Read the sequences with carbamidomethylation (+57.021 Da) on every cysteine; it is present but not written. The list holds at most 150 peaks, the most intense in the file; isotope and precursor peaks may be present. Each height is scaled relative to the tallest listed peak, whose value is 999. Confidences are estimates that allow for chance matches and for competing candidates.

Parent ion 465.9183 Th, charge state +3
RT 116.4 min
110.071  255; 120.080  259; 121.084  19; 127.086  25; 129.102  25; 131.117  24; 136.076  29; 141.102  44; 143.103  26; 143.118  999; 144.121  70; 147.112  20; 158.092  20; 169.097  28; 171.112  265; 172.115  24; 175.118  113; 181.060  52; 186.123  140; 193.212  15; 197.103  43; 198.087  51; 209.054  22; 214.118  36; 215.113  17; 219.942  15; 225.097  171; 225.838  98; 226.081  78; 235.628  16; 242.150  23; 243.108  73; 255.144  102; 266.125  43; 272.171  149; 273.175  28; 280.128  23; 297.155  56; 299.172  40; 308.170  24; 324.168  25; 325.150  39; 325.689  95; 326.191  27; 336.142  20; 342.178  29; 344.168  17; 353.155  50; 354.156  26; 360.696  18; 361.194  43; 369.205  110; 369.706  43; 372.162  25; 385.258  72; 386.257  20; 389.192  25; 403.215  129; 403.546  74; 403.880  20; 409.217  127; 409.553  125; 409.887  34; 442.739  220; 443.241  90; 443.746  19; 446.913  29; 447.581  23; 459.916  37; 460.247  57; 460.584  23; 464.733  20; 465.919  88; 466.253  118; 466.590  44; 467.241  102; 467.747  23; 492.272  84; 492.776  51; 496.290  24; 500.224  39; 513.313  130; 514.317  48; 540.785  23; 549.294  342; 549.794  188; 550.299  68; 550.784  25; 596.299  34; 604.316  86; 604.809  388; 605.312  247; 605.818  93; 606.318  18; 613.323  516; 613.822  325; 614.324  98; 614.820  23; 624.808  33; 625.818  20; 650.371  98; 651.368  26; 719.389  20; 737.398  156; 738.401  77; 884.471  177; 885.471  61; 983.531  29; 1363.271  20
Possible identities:
1. GLQNVFSHQLPR, probability 0.99
Mods: none | Calculated monoisotopic mass: 1394.7419 Da | Precursor mass error: -6.3 ppm | Backbone bonds with an ion: 11 of 11 | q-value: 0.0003 | Measured neutral mass: 1394.733 Da | Order not fixed by the main ion series: none
Peak labels: [(110.071, "imm. H"), (120.080, "imm. F"), (121.084, "imm. F isotope"), (143.118, "a2"), (144.121, "a2 isotope"), (158.092, "y1-NH3"), (171.112, "b2"), (172.115, "b2 isotope"), (175.118, "y1"), (186.123, "int NV-CO"), (197.103, "int SH-CO"), (214.118, "int NV"), (215.113, "int QN-CO"), (225.097, "int SH"), (242.150, "int LQ"), (243.108, "int QN"), (255.144, "y2-NH3"), (266.125, "int HQ"), (272.171, "y2"), (273.175, "y2 isotope"), (299.172, "b3"), (325.689, "y5^2"), (326.191, "y5^2 isotope"), (342.178, "int QNV"), (353.155, "int SHQ"), (354.156, "int SHQ isotope"), (360.696, "y6-NH3^2"), (369.205, "y6^2"), (369.706, "y6^2 isotope"), (385.258, "y3"), (409.217, "y10^3"), (409.553, "y10^3 isotope"), (409.887, "y10^3 2nd isotope"), (442.739, "y7^2"), (443.241, "y7^2 isotope"), (443.746, "y7^2 2nd isotope"), (446.913, "y11^3"), (459.916, "precursor-H2O^3"), (460.247, "precursor-NH3^3"), (460.584, "precursor-NH3^3 isotope"), (465.919, "precursor^3"), (466.253, "precursor^3 isotope"), (466.590, "precursor^3 2nd isotope"), (492.272, "y8^2"), (492.776, "y8^2 isotope"), (496.290, "y4-NH3"), (500.224, "int FSHQ"), (513.313, "y4"), (514.317, "y4 isotope"), (540.785, "y9-NH3^2"), (549.294, "y9^2"), (549.794, "y9^2 isotope"), (550.299, "y9^2 2nd isotope"), (604.316, "y10-H2O^2"), (604.809, "y10-NH3^2"), (605.312, "y10-NH3^2 isotope"), (605.818, "y10-NH3^2 2nd isotope"), (606.318, "y10-NH3^2 3rd isotope"), (613.323, "y10^2"), (613.822, "y10^2 isotope"), (614.324, "y10^2 2nd isotope"), (614.820, "y10^2 3rd isotope"), (650.371, "y5"), (719.389, "y6-H2O"), (737.398, "y6"), (738.401, "y6 isotope"), (884.471, "y7"), (885.471, "y7 isotope"), (983.531, "y8")]

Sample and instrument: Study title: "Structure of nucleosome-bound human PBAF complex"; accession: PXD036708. The sample was sourced from Homo sapiens. Sample conditions: strain: Expi293F; material: purified recombinant PBAF complex bound to acetylated nucleosome; treatment: DSS cross-linking with ADP-BeF3. The proteins had been digested by trypsin. MS2 spectra: HCD, acquired on Q Exactive.